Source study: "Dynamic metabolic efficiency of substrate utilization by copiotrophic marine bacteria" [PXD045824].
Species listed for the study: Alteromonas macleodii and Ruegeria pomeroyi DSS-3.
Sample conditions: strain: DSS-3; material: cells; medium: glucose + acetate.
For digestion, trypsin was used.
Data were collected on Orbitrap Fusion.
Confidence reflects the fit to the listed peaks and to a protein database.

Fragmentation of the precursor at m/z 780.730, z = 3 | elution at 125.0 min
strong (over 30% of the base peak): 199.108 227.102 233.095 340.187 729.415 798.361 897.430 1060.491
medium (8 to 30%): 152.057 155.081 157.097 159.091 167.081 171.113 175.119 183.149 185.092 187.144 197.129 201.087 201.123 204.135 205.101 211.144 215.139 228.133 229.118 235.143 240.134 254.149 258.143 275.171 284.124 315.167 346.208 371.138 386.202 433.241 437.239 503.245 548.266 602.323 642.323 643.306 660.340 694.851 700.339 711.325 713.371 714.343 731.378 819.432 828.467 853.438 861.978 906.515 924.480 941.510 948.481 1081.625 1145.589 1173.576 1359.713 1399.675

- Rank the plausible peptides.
  TMLSNLAPIPELYVSYDSAQK
Confidence: high

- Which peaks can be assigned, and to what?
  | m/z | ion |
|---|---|
| 227.102 | internal PE |
| 798.361 | y7 |
| 340.187 | internal IPE |
| 897.430 | y8 |
| 199.108 | internal PE-CO |
| 1060.491 | y9 |
| 233.095 | b2 |
| 433.241 | y4 |
| 1399.675 | y12 |
| 711.325 | y6 |
| 183.149 | internal PI-CO |
| 205.101 | a2 |
| 731.378 | b7 |
| 660.340 | b6 |
| 1173.576 | y10 |
| 275.171 | y2 |
| 201.123 | internal LS |
| 714.343 | b7-NH3 |
| 700.339 | y12++ |
| 258.143 | y2-NH3 |
| 548.266 | y5 |
| 315.167 | internal LSN |
| 941.510 | b9 |
| 211.144 | internal PI |
| 228.133 | internal NL |
| 643.306 | b6-NH3 |
| 642.323 | b6-H2O |
| 924.480 | b9-NH3 |
| 346.208 | y3 |
| 437.239 | internal PIPE |
| 386.202 | internal SNLA |

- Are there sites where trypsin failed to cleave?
  There are none.

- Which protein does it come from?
  Adenylyl-sulfate kinase (sat, Q5LV02, Ruegeria pomeroyi), residues 2 to 22.